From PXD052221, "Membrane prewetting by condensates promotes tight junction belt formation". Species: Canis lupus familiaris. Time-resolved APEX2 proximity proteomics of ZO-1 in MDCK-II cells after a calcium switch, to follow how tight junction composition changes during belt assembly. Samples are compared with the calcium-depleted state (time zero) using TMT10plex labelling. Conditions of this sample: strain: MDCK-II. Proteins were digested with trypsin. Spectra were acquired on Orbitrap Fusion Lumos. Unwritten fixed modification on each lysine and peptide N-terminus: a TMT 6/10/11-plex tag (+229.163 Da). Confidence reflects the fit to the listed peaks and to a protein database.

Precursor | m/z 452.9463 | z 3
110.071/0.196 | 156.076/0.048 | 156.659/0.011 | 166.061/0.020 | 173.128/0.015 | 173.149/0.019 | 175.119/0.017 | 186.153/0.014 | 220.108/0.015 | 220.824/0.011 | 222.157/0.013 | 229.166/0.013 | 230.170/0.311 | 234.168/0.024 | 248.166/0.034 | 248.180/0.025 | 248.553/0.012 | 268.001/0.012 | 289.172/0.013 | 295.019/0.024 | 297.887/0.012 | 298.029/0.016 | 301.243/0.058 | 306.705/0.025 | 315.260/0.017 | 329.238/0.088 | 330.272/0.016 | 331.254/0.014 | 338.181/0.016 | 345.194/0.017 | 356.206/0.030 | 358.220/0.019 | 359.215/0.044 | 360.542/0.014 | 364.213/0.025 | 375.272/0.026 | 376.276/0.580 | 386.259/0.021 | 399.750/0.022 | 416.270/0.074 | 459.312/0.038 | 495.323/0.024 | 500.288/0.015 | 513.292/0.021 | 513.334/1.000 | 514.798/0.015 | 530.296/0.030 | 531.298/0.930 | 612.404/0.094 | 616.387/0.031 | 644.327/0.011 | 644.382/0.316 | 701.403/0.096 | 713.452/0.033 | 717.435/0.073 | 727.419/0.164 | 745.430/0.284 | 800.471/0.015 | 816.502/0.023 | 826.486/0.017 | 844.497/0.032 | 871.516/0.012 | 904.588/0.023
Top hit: VSDLTVHK (almost certain)
Modifications: only the fixed ones | Error: -0.6 ppm | Matched intensity: 83% | Bond coverage: 7 of 7 | Measured neutral mass: 1355.817 Da | Residues whose order the peaks leave open: none
Fragment matches:
376.276	y1
513.334	y2
612.404	y3
306.705	y3^2
713.452	y4
514.798	y7^2
329.238	b1
416.270	b2
531.298	b3
644.382	b4
745.430	b5
844.497	b6
495.323	y2-H2O
513.292	b3-H2O
727.419	b5-H2O
826.486	b6-H2O
301.243	a1
616.387	a4
717.435	a5
816.502	a6
338.181	internal TVH
110.071	H immonium
230.170	tag ion